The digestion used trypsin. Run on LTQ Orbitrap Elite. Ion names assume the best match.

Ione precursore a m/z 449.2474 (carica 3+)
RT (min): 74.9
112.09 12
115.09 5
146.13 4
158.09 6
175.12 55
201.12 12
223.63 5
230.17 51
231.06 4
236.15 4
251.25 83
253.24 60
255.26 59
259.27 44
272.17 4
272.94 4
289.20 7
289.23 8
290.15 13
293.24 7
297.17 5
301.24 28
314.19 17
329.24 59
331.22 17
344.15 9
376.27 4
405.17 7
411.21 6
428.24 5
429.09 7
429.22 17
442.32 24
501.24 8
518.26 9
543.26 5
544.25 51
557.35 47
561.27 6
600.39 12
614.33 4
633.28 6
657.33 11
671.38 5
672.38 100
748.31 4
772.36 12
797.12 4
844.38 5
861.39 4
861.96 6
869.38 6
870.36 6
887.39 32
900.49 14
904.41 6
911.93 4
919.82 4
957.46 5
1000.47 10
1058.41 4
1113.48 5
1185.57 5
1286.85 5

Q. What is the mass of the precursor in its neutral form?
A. 1344.720 Da; that is (m/z − 1.00728) times 3.

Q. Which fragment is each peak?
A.
175.12	y1 +R
331.22	y2 +R
223.63	y3²⁺ +D
561.27	y4 +D
904.41	y7 +DDI
329.24	b1 +(+229.16)-V
442.32	b2 +I
557.35	b3 +D
672.38	b4 +D
900.49	b6 +ID
158.09	y1-NH3
314.19	y2-NH3
428.24	y3-H2O
429.22	y3-NH3
543.26	y4-H2O
544.25	y4-NH3
657.33	y5-NH3
772.36	y6-NH3
887.39	y7-NH3
1000.47	y8-NH3
301.24	a1
231.06	internal DD
344.15	internal IDD
112.09	imm. R-NH3
230.17	tag ion

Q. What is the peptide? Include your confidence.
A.
1. (+229.16)-VIDDIDDRR (very high, 99%)